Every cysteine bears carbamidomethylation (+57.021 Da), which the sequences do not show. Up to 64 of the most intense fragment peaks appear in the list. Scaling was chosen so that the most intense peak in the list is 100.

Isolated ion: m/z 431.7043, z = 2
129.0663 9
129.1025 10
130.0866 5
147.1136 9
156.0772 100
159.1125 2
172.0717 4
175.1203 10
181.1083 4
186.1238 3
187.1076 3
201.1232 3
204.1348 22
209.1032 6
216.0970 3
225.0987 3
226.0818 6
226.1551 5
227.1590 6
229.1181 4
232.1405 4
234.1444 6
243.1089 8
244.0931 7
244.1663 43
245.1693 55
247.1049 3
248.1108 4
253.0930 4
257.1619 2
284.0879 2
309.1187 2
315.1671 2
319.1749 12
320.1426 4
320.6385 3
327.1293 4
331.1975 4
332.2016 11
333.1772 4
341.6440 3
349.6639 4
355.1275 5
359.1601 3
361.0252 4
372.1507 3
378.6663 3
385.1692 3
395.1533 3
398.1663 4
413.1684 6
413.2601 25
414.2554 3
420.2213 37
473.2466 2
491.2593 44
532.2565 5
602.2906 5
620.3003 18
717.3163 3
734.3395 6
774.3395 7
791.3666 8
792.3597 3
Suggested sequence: AGNEATSGR
Probability: 99%
Molecular formula: C32H55N13O15 | Monoisotopic mass: 861.3941 Da | Error: -0.0 ppm | Explained intensity: 32% | Backbone bonds with an ion: 8 of 8 | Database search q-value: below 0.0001 | Taxon: Dicentrarchus labrax
What each peak is:
- 175.12: y1+
- 232.14: y2+
- 319.17: y3+
- 420.22: y4+
- 491.26: y5+
- 620.30: y6+
- 734.34: y7+
- 791.37: y8+
- 129.07: b2+
- 243.11: b3+
- 372.15: b4+
- 473.25: y5-H2O+
- 602.29: y6-H2O+
- 717.32: y7-NH3+
- 359.16: y7-NH3++
- 774.34: y8-NH3+
- 225.10: b3-H2O+
- 226.08: b3-NH3+
- 355.13: b4-NH3+

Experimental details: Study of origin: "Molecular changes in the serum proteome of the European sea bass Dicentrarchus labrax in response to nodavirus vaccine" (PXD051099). The biological source of the sample is Dicentrarchus labrax. Experimental condition: material: blood serum. The digesting enzyme was trypsin. Analysis was carried out on Orbitrap Exploris 480.